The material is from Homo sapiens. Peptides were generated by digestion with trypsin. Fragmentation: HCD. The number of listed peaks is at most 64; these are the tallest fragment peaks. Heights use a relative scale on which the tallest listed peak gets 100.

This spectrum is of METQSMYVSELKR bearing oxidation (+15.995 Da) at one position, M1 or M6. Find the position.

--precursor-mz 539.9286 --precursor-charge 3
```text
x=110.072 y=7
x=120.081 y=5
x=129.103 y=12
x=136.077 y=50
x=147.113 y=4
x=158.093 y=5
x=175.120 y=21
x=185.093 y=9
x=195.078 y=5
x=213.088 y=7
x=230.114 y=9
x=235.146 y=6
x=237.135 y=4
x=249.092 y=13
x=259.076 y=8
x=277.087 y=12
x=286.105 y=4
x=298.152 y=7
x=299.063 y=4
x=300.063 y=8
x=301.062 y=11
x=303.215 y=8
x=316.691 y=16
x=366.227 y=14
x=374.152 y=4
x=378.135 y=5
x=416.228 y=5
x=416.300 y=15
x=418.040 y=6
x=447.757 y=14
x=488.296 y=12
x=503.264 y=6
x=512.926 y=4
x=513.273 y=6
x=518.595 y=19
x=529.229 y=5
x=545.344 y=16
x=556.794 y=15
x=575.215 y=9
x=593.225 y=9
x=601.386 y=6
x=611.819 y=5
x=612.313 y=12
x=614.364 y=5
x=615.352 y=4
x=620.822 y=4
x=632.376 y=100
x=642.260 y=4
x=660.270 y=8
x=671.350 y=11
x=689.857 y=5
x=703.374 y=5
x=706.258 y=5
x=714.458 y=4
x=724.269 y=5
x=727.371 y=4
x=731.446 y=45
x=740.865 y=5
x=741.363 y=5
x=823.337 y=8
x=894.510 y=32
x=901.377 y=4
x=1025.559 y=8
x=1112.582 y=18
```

M1 is the site: M(ox)ETQSMYVSELKR. A modification at M1 accounts for b2 at 277.087, y9^2 at 556.794 and y9 at 1112.582, whereas one at M6 does not.

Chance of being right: 99%
Fragment assignments: y5 = 632.38 | imm. Y = 136.08 | y6 = 731.45 | y7 = 894.51 | y1 = 175.12 | precursor-CH4SO^3 = 518.60 | y9 = 1112.58 | y4 = 545.34 | y5^2 = 316.69 | y3 = 416.30 | y9^2 = 556.79 | y6^2 = 366.23 | y7^2 = 447.76 | a2 = 249.09 | y10-NH3^2 = 612.31 | b2 = 277.09 | y11^2 = 671.35 | b5 = 593.23 | TQ internal = 230.11 | b5-H2O = 575.22 | b2-H2O = 259.08 | b7-CH4SO = 823.34 | b6-CH4SO = 660.27 | y2 = 303.22 | y8 = 1025.56 | b2-CH4SO = 213.09 | b3 = 378.14 | b5-CH4SO = 529.23 | b6-H2O = 706.26 | b6 = 724.27 | y1-NH3 = 158.09 | y5-H2O = 614.36 | y10-H2O^2 = 611.82 | y5-NH3 = 615.35 | y10^2 = 620.82